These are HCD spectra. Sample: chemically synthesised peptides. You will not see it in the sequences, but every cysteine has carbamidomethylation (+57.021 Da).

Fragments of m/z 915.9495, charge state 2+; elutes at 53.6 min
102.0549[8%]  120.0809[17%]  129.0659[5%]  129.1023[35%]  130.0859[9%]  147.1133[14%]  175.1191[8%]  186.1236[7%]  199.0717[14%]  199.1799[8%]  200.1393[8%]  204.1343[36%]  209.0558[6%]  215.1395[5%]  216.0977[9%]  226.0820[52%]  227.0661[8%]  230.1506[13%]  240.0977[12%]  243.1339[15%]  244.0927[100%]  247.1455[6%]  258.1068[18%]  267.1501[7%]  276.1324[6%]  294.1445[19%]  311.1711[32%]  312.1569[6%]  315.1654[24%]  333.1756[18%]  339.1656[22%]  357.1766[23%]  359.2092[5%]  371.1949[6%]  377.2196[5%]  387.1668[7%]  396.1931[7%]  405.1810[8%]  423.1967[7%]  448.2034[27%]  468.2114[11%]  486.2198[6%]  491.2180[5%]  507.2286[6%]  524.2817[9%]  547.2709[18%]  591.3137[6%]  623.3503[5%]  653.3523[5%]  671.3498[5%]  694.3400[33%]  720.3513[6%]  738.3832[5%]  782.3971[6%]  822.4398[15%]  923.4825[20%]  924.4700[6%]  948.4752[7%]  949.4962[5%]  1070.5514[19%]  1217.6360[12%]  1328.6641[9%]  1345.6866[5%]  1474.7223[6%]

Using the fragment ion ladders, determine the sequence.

With m/z 915.9495 and charge 2+, the precursor has a neutral mass of 1829.884 Da.

y ladder as read from the C-terminus, with water plus a proton (19.018) as the base:
y1 147.1133: +128.0955 = K
y2 204.1343: +57.0210 = G
y3 333.1756: +129.0413 = E
y4 448.2034: +115.0278 = D
y5 547.2709: +99.0675 = V
y6 694.3400: +147.0691 = F
y7 822.4398: +128.0998 = K
y8 923.4825: +101.0427 = T
y9 1070.5514: +147.0689 = F
y11 1345.6866: +275.1352 = a mass that would fit F + Q, or K + M(+15.99)
y12 1474.7223: +129.0357 = E
Gap between the last y ion and the whole peptide (MH+): 356.17 = a gap, not read here

The b series goes from the N-terminus, and its starting value is a proton (1.007):
b2 244.0927: +243.0854 = a mass that would fit D + Q, or E + N, or G + W
b3 357.1766: +113.0839 = L/I
b4 486.2198: +129.0432 = E

Sequence with mass gaps: <gap 243.0854>LE<gap 275.1352>FTKFVDEGK. L stands for leucine or isoleucine, which have the same mass.

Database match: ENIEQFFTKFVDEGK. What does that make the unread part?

- EN: calculated 243.086, observed 243.0854
- QF: calculated 275.127, observed 275.1352
Total: 1829.884 Da calculated, 1829.884 Da from the precursor.

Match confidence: 99%
Peak annotations: 102.05 (a1) | 120.08 (imm. F) | 129.10 (y1-H2O) | 130.09 (y1-NH3) | 147.11 (y1) | 186.12 (y2-H2O) | 204.13 (y2) | 215.14 (internal-IE-CO) | 216.10 (a2) | 226.08 (b2-H2O) | 227.07 (b2-NH3) | 230.15 (internal-TK) | 240.10 (internal-EQ-H2O) | 243.13 (internal-IE) | 244.09 (b2) | 247.15 (internal-FV) | 258.11 (internal-EQ) | 276.13 (internal-QF) | 315.17 (y3-H2O) | 333.18 (y3) | 339.17 (b3-H2O) | 357.18 (b3) | 359.21 (internal-FTK-H2O) | 371.19 (internal-IEQ) | 377.22 (internal-FTK) | 396.19 (internal-FFT) | 448.20 (y4) | 468.21 (b4-H2O) | 486.22 (b4) | 547.27 (y5) | 694.34 (y6) | 822.44 (y7) | 923.48 (y8) | 1070.55 (y9) | 1345.69 (y11) | 1474.72 (y12)